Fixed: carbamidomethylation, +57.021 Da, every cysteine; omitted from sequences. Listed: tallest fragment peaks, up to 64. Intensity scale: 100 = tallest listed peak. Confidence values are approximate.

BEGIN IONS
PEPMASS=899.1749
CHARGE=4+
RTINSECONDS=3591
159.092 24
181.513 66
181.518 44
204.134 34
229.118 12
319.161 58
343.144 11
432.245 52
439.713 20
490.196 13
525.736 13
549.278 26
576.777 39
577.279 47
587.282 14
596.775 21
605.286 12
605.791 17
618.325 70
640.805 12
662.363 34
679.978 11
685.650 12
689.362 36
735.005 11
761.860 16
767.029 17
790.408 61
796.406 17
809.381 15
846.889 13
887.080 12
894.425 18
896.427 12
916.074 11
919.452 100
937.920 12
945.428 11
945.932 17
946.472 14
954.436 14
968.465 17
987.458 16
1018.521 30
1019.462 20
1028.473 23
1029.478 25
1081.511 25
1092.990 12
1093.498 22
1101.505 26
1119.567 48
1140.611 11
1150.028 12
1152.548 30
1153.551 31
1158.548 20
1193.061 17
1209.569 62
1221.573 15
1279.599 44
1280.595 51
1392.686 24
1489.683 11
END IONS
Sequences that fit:
1) HTGPGVLSM[+15.9949]ANAGPNTNGSQFFLCTVETAWLDGK 99%
Chemical formula: C156H237N43O51S2; Monoisotopic mass: 3592.6715 Da; Precursor mass error: -0.3 ppm; Intensity explained: 75%; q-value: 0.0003; Precursor neutral mass: 3592.670 Da; Order not shown by the fragments: H1-V6, S8-M9, A10-N11, P14-G18, S19-Q20, G33-K34
Interpreted peaks:
- immonium W, 159.092
- y2, 204.134
- int. VE, 229.118
- y3, 319.161
- y4, 432.245
- b9-H2O++, 439.713
- int. CTVE, 490.196
- b6, 549.278
- b12++, 576.777
- b12++ M+1, 577.279
- b13-NH3++, 596.775
- b13++, 605.286
- b13++ M+1, 605.791
- y5, 618.325
- b7, 662.363
- y6, 689.362
- y13-NH3++, 761.860
- y7, 790.408
- b17-H2O++, 809.381
- b18++, 846.889
- b9, 896.427
- y8, 919.452
- b20-H2O++, 945.428
- b20-NH3++, 945.932
- b20++, 954.436
- y9, 1018.521
- b21-NH3++, 1019.462
- y18-NH3++, 1028.473
- b11, 1081.511
- b22-NH3++, 1092.990
- b22-NH3++ M+1, 1093.498
- b22++, 1101.505
- y10, 1119.567
- b12, 1152.548
- b12 M+1, 1153.551
- y21++, 1193.061
- b13, 1209.569
- y22++, 1221.573
- y11, 1279.599
- y11 M+1, 1280.595
- y12, 1392.686

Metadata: Sample source (organism): Chlamydomonas reinhardtii. Sample details: strain: CC-4422 (dhc1b-3, mt+); genotype: dhc1b-3 temperature-sensitive dynein-2 heavy chain mutant; material: cilia; treatment: 34 °C for 10 hours, in situ DSSO cross-linking; medium: Tris-acetate-phosphate (TAP); extract: DSSO cross-linked peptides, size exclusion chromatography fraction; fraction: SEC B2. Proteins were digested with trypsin. The mass spectrometer used for acquisition was Orbitrap Eclipse.